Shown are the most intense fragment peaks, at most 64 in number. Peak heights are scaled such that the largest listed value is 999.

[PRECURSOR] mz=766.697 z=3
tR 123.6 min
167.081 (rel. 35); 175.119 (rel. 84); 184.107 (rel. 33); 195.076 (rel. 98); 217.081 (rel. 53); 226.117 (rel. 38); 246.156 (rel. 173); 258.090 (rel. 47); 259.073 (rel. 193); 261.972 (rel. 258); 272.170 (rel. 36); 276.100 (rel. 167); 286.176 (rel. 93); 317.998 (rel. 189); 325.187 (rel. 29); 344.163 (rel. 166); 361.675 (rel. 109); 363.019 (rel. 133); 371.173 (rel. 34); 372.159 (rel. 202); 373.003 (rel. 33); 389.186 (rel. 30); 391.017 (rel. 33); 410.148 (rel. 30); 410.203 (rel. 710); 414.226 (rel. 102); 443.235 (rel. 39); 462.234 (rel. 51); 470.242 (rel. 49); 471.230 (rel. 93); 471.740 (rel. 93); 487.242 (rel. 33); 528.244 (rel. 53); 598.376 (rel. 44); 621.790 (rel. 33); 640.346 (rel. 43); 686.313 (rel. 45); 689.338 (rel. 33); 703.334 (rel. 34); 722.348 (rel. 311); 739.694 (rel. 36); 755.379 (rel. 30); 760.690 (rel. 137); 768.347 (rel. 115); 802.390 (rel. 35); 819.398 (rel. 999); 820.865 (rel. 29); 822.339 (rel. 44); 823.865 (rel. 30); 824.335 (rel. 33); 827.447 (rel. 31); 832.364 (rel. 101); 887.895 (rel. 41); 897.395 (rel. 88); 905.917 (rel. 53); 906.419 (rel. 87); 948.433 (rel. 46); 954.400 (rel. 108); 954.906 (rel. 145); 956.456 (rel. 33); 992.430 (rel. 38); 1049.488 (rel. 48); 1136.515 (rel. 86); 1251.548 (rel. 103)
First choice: QM(+15.99)IVGINKM(+15.99)DSTEPPYSEAR
Estimated probability: 99%
Also possible: n/a
Modified residues: oxidation on M2 and oxidation on M9 | Chemical formula: C96H156N26O35S2 | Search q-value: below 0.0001 | Precursor neutral mass: 2297.069 Da | Order taken from the database: Q1-M2, G5-I6, N7-M9, P15-Y16, S17-E18
Peak identities:
167.081 (rel. 35) unassigned; 175.119 (rel. 84) y1; 184.107 (rel. 33) unassigned; 195.076 (rel. 98) unassigned; 217.081 (rel. 53) int SE; 226.117 (rel. 38) unassigned; 246.156 (rel. 173) y2; 258.090 (rel. 47) b2-H2O; 259.073 (rel. 193) b2-NH3; 261.972 (rel. 258) unassigned; 272.170 (rel. 36) unassigned; 276.100 (rel. 167) b2; 286.176 (rel. 93) unassigned; 317.998 (rel. 189) unassigned; 325.187 (rel. 29) b3-CH4SO; 344.163 (rel. 166) unassigned; 361.675 (rel. 109) y6++; 363.019 (rel. 133) unassigned; 371.173 (rel. 34) b3-H2O; 372.159 (rel. 202) b3-NH3; 373.003 (rel. 33) unassigned; 389.186 (rel. 30) b3; 391.017 (rel. 33) unassigned; 410.148 (rel. 30) unassigned; 410.203 (rel. 710) y7++; 414.226 (rel. 102) unassigned; 443.235 (rel. 39) unassigned; 462.234 (rel. 51) y4; 470.242 (rel. 49) b4-H2O; 471.230 (rel. 93) b4-NH3; 471.740 (rel. 93) unassigned; 487.242 (rel. 33) unassigned; 528.244 (rel. 53) b5-NH3; 598.376 (rel. 44) unassigned; 621.790 (rel. 33) unassigned; 640.346 (rel. 43) b6-H2O; 686.313 (rel. 45) unassigned; 689.338 (rel. 33) unassigned; 703.334 (rel. 34) unassigned; 722.348 (rel. 311) y6; 739.694 (rel. 36) unassigned; 755.379 (rel. 30) b7-NH3; 760.690 (rel. 137) parent-H2O+++; 768.347 (rel. 115) unassigned; 802.390 (rel. 35) unassigned; 819.398 (rel. 999) y7; 820.865 (rel. 29) y14++; 822.339 (rel. 44) unassigned; 823.865 (rel. 30) unassigned; 824.335 (rel. 33) unassigned; 827.447 (rel. 31) unassigned; 832.364 (rel. 101) unassigned; 887.895 (rel. 41) unassigned; 897.395 (rel. 88) unassigned; 905.917 (rel. 53) y16++; 906.419 (rel. 87) y16++ M+1; 948.433 (rel. 46) y8; 954.400 (rel. 108) unassigned; 954.906 (rel. 145) unassigned; 956.456 (rel. 33) unassigned; 992.430 (rel. 38) unassigned; 1049.488 (rel. 48) y9; 1136.515 (rel. 86) y10; 1251.548 (rel. 103) y11

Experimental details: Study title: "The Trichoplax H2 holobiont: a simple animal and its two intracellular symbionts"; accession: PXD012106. Organism of origin: Trichoplax sp. H2. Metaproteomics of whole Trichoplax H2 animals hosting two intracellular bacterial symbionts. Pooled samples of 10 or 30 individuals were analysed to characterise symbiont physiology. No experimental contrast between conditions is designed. The sample: material: whole animals. Enzyme used for proteolysis: trypsin. Fragmentation by HCD; spectra measured on Q Exactive.